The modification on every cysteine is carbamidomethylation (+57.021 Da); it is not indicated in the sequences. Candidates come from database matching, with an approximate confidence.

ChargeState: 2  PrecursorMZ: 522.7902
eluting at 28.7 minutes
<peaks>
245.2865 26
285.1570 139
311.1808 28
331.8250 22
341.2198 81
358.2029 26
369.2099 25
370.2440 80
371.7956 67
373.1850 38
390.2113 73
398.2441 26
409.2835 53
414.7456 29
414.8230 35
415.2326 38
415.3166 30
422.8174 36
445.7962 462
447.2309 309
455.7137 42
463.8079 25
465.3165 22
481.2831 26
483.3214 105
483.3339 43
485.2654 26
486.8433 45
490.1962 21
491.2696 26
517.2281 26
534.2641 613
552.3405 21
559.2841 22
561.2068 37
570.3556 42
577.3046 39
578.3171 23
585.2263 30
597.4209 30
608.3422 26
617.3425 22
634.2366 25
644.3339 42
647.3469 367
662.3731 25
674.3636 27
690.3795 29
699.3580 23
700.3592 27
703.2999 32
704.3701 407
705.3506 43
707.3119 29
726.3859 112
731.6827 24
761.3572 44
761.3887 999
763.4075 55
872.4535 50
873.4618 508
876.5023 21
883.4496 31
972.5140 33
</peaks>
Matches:
1) GLLGGLSGGASR (99%)
Modified residues: none
Molecular formula: C43H77N15O15
Backbone bonds with an ion: 6 of 11
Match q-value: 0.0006
Species: Caulobacter vibrioides
Residues whose order the peaks leave open: G1-L3, G9-R12
Peak identities:
* 761.3887 = y9
* 534.2641 = y6
* 704.3701 = y8
* 647.3469 = y7
* 447.2309 = y5
* 341.2198 = b4
* 370.2440 = a5
* 390.2113 = y4
* 373.1850 = y4-NH3
* 398.2441 = b5

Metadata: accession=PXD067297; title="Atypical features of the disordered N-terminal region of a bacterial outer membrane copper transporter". The sample material stems from Caulobacter vibrioides NA1000. Cleavage enzyme: trypsin. The measurements were made on timsTOF Pro.